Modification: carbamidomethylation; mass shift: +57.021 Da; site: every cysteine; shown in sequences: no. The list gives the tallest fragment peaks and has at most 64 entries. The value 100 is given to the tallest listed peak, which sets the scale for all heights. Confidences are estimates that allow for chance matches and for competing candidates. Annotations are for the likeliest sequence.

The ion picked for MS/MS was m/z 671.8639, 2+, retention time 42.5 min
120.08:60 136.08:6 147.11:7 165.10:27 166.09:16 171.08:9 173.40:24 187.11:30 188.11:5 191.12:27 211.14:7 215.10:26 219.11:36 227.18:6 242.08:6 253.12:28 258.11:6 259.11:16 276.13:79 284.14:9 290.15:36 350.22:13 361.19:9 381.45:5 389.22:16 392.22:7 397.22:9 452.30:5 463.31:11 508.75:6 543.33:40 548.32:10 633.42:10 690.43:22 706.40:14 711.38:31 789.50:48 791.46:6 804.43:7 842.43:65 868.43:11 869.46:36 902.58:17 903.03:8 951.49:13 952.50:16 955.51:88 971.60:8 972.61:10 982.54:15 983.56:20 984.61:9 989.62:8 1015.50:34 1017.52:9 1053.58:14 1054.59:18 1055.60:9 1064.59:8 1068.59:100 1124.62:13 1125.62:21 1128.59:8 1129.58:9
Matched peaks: 120.08 imm(F); 543.33 y4; 869.46 y6; 290.15 b3; 219.11 b2; 191.12 a2; 1054.59 y8 isotope; 982.54 y7; 1053.58 y8; 706.40 y5; 1124.62 y9; 361.19 b4; 397.22 int PWI; 147.11 y1; 136.08 imm(Y)
Sequences that fit: {"AFAALYYPWIK": "99%"}
Chemical formula: C70H95N13O14; Theoretical neutral mass: 1341.7121 Da; Mass error: +0.8 ppm; Share of listed intensity explained: 26%; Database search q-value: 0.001; Source protein: Phage tail sheath protein (FEAC_28460, A0A0D8FR14); Protein positions: 312-322; Species: Ferrimicrobium acidiphilum; Neutral mass: 1341.713 Da

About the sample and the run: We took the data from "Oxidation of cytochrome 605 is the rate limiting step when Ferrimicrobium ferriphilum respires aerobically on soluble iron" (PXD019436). Biological source: Ferrimicrobium acidiphilum DSM 19497. Sample details: strain: DSM 19497; material: cells. Peptides were produced with trypsin as the protease. Which instrument and fragmentation? Orbitrap Fusion and HCD.